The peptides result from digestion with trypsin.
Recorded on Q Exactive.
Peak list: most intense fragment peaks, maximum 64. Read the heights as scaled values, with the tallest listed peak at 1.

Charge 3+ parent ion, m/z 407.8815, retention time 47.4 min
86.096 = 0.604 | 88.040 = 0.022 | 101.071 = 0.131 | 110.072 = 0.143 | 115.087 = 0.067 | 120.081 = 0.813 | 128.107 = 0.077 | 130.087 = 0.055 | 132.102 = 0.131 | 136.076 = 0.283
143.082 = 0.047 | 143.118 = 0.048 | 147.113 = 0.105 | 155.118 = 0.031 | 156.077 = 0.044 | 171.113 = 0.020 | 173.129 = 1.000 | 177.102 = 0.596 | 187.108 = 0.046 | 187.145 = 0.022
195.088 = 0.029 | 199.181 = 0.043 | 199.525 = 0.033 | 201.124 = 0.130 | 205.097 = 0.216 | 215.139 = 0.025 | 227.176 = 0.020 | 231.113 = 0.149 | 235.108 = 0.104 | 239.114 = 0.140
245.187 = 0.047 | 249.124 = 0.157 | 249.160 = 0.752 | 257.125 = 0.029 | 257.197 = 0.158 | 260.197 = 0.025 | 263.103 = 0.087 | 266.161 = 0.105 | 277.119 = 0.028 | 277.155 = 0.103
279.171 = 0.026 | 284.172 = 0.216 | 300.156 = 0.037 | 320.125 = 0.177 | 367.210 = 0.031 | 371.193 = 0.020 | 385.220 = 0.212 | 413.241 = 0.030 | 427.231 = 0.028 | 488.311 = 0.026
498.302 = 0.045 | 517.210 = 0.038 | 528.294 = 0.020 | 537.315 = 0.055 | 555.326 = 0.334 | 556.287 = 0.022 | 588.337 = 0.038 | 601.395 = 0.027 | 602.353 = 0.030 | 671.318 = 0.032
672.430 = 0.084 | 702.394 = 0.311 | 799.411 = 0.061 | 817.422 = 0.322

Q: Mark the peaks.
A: 173.129 = a2 | 120.081 = imm F | 86.096 = imm L/I | 177.102 = int(GF-CO) | 555.326 = y5 | 817.422 = y7 | 702.394 = y6 | 205.097 = int(GF) | 284.172 = y2 | 385.220 = y3 | 320.125 = int(GFD) | 110.072 = imm H | 239.114 = int(TH) | 201.124 = b2 | 147.113 = y1 | 266.161 = y2-H2O | 235.108 = int(FD-CO) | 263.103 = int(FD) | 799.411 = y7-H2O | 130.087 = y1-NH3 | 537.315 = y5-H2O | 143.118 = int(GI-CO) | 498.302 = y4 | 367.210 = y3-H2O | 215.139 = int(IT) | 88.040 = imm D | 187.145 = int(IT-CO) | 171.113 = int(GI)

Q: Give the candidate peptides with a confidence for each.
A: TVGFDFGITHK
Posterior probability: 0.99

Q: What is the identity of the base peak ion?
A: The peak at m/z 173.129 is assigned to a2, which represents the first 2 residues (TV), charge 1+, minus CO.